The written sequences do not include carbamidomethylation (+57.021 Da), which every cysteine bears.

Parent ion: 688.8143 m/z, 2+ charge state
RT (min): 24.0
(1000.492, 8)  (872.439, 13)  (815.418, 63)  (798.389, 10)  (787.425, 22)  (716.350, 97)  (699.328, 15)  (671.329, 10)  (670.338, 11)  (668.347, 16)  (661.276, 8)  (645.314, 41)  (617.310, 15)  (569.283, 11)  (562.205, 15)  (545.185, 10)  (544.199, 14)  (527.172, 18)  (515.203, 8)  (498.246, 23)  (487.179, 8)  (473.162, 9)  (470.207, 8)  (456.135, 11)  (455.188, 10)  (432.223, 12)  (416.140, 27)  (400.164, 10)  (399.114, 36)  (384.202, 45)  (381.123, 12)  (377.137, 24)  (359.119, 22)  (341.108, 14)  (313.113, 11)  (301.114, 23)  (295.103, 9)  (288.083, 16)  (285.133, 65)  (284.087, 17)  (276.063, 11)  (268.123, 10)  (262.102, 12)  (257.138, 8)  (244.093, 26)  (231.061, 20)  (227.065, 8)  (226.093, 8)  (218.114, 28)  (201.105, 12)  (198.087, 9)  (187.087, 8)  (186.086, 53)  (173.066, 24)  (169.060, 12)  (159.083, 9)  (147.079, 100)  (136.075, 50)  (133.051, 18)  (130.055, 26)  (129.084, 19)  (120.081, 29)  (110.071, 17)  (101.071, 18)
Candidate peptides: {"FHVNFAVGQDDGA": "99%"}
Modifications: none | Error: -1.2 ppm | Observed mass: 1375.614 Da
Peak assignments: {"Q immonium": 101.071, "H immonium": 110.071, "F immonium": 120.081, "int. GQ": 186.086, "int. DD": 231.061, "y3-H2O": 244.093, "a2": 257.138, "y3": 262.102, "b2": 285.133, "int. DDG": 288.083, "int. GQD": 301.114, "y4-H2O": 359.119, "b3": 384.202, "int. GQDD": 416.140, "int. VNFA": 432.223, "y5-H2O": 487.179, "b4": 498.246, "y6-H2O": 544.199, "y6-NH3": 545.185, "y6": 562.205, "b5": 645.314, "y7": 661.276, "b6-NH3": 699.328, "b6": 716.350, "a7": 787.425, "b7-NH3": 798.389, "b7": 815.418, "b8": 872.439, "b9": 1000.492}

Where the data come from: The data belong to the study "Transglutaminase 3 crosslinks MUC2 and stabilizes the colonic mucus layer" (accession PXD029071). The sample is from Mus musculus. Recorded for this sample: strain: C57BL/6N; material: colonic mucus, MUC2 gel band; genotype: wild type. The proteins were cleaved with trypsin. MS used: Q Exactive HF.